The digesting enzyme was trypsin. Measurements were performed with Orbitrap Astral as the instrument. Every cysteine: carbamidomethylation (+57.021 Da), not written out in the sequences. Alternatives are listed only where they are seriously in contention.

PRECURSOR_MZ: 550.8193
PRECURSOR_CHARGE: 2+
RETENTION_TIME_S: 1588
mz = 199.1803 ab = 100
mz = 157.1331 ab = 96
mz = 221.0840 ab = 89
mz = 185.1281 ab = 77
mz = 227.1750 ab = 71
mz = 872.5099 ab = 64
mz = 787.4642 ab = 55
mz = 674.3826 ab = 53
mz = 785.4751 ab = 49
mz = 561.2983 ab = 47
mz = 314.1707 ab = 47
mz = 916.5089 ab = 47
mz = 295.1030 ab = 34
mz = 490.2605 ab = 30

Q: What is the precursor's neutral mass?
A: 1099.624 Da, obtained as 2 × (m/z − 1.00728).

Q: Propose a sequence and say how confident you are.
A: {"AIEILADSIR": "99%"}

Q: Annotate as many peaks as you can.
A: y_4 = 490.2605, y_5 +A = 561.2983, y_6 +L = 674.3826, y_7 +I = 787.4642, y_8 +E = 916.5089, b_2 +AI = 185.1281, b_3 +E = 314.1707, a_2 = 157.1331, internal IL-CO = 199.1803, internal IL = 227.1750

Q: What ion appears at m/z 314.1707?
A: m/z 314.1707 = b_3; the first 3 residues (AIE), charge 1+.